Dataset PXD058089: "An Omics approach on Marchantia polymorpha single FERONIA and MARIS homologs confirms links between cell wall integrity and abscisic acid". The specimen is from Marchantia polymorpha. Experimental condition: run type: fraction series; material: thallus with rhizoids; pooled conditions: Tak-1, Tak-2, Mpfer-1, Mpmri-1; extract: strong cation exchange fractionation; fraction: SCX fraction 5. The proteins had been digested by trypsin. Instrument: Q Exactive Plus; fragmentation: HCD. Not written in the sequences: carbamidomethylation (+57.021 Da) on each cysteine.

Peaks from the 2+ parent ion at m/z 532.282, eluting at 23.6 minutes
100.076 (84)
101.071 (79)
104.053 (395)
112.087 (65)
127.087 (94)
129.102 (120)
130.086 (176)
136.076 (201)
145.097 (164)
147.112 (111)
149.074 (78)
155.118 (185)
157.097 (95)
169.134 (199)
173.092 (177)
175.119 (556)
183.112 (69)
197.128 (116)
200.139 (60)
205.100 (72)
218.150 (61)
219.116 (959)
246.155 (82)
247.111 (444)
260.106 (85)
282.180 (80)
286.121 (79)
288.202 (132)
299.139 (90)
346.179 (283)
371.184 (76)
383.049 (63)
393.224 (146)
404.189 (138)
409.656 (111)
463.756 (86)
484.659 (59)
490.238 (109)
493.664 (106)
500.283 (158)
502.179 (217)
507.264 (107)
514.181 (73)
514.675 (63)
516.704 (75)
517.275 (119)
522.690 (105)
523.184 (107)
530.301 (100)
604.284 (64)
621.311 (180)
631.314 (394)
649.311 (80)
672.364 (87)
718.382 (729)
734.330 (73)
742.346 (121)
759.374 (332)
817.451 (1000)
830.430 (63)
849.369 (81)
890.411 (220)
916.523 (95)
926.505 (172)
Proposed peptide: M(+15.99)VVSTQQVR
Confidence in the match: 99%
Could also be: n/a
Modified residues: oxidation on M1; Molecular formula: C43H78N14O15S; Calculated mass: 1062.5492 Da; Explained intensity: 45%; Cleavages seen: 5 of 8; Species: Marchantia polymorpha
Assignments: 175.12: y1 | 530.30: y4 | 718.38: y6 | 817.45: y7 | 916.52: y8 | 247.11: b2 | 346.18: b3 | 183.11: b2-CH4SO | 282.18: b3-CH4SO | 219.12: a2 | 500.28: precursor-CH4SO++ | 101.07: imm Q | 104.05: imm M | 112.09: imm R-NH3
Likely co-fragmented peptide: ATMQNLNDR, charge 2, m/z 531.76; its peaks: 173.09: b2 | 404.19: y3 | 517.28: y4 | 631.31: y5 | 759.37: y6 | 890.41: y7